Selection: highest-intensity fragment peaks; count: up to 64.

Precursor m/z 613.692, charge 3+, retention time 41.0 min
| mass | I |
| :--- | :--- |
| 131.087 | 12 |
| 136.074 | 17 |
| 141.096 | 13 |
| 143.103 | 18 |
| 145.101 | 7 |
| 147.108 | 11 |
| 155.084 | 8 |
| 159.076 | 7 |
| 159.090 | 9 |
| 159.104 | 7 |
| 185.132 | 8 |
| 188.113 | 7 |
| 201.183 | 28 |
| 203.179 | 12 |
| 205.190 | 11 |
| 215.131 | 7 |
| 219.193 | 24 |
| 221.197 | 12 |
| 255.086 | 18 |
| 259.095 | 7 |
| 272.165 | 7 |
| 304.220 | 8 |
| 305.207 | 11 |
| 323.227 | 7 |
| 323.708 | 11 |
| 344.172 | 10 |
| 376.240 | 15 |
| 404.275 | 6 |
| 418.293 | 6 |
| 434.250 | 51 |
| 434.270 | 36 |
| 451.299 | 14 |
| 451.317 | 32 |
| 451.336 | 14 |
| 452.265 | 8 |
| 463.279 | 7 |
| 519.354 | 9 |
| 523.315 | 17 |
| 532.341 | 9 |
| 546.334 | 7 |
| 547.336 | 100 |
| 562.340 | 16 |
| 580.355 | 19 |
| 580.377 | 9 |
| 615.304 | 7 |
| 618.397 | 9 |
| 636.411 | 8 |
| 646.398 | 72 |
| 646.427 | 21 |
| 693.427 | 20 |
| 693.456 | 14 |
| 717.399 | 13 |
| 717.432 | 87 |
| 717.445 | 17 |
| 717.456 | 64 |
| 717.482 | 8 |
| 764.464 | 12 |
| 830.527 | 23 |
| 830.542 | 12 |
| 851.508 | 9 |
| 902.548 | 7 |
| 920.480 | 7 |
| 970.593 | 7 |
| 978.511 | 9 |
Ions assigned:
451.317 → y1 +K[iTRAQ8plex]
580.355 → y2 +E
693.456 → y3 +L
764.464 → y4 +A
851.508 → y5 +S
434.250 → b1 +[iTRAQ8plex]-E
547.336 → b2 +I
646.398 → b3 +V
717.445 → b4 +A
830.527 → b5 +I
562.340 → y2-H2O
970.593 → b7-H2O
519.354 → a2
618.397 → a3
Possible identities:
1) [iTRAQ8plex]-EIVAIASSALEK[iTRAQ8plex] (prob. 99%)
Formula: C68[13C]14H143N19[15N]2O25; Monoisotopic mass: 1838.0974 Da; Explained intensity: 36%; Neutral mass: 1838.054 Da; Order taken from the database: A6-S7

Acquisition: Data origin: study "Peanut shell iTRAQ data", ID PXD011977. Source species: Arachis hypogaea. Experimental condition: run type: fraction series; material: shell; extract: high-pH reversed-phase peptide fraction; itraq channels: mixed treatment conditions. Protease used: trypsin. Data were collected on TripleTOF 5600.